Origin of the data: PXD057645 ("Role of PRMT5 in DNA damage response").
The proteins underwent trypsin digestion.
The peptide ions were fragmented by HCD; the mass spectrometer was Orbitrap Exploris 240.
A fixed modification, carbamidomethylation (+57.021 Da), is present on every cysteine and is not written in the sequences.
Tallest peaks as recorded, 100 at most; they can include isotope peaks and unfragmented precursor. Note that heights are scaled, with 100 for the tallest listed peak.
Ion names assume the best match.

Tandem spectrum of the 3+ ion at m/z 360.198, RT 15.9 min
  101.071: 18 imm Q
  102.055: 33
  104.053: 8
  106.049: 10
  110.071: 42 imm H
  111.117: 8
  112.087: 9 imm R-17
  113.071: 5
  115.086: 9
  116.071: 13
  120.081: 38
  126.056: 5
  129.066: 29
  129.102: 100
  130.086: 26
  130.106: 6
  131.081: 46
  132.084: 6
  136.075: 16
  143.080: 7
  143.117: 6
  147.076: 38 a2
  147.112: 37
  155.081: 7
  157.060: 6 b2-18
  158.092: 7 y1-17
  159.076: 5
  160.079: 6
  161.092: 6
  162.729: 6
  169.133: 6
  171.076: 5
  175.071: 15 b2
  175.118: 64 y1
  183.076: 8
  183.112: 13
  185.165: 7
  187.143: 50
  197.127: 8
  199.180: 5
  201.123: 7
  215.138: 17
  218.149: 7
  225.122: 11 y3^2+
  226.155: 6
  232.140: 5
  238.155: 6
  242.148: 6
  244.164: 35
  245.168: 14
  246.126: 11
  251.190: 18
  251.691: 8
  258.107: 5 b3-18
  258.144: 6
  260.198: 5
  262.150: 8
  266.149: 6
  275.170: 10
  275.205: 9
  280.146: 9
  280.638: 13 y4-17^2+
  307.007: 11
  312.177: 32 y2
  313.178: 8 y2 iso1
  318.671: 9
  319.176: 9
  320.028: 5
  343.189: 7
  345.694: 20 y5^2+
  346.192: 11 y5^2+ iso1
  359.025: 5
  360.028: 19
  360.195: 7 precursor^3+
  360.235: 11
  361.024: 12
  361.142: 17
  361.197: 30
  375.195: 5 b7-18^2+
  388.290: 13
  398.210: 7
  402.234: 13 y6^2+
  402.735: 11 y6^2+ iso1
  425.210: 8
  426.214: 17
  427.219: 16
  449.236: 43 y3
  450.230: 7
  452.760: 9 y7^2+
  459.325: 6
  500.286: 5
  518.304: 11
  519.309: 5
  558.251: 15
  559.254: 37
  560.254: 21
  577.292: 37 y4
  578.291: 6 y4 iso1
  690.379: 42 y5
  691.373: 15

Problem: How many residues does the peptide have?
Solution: Residues: 9.

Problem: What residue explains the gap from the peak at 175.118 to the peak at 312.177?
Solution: The observed gap, 137.059, agrees with the residue mass of histidine (H), 137.059.

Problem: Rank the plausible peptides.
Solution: SSTLLQHHR
Posterior probability: 99%
Alternatives: -